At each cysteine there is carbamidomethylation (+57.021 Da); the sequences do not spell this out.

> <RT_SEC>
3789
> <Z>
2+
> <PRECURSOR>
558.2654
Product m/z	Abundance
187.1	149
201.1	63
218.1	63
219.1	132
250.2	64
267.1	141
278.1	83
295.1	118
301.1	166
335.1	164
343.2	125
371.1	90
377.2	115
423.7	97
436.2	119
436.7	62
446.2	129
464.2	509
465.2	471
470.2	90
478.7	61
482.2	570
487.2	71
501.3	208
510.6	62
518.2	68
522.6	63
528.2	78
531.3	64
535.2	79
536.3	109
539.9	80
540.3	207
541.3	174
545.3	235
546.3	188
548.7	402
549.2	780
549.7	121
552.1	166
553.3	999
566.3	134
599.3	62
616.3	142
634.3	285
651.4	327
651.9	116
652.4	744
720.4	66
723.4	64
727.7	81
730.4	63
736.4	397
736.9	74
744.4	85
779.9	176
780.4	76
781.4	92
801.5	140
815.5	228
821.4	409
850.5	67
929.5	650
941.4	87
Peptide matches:
#1 SVNYVAFCR	almost certain
Modified residues: only the fixed ones; Error: -6.0 ppm; Cleavages seen: 7 of 8; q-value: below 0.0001; Source protein: EF-hand domain-containing protein (AB1Y20_016585, A0AB34IBS7); Species: Prymnesium parvum; Measured neutral mass: 1114.516 Da; Order not fixed by the main ion series: S1-V2
Peak identities: 187.1 -> b2, 301.1 -> b3, 335.1 -> y2, 436.2 -> a4, 446.2 -> b4-H2O, 464.2 -> b4 or y3-H2O, 482.2 -> y3, 545.3 -> b5-H2O, 549.2 -> precursor-H2O++, 553.3 -> y4, 616.3 -> b6-H2O, 634.3 -> b6, 652.4 -> y5, 781.4 -> b7, 815.5 -> y6, 929.5 -> y7, 941.4 -> b8

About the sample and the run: Organism of origin: Prymnesium parvum. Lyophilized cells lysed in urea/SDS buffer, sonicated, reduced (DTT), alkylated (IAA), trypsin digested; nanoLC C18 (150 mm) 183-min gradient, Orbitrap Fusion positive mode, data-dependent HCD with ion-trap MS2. Conditions of this sample: strain: 12B1; material: lyophilized cell pellet; extract: tryptic peptides (urea/SDS lysate). Protein cleavage by trypsin. Acquisition: CID on Orbitrap Fusion. Fragment tolerance: 0.5 m/z.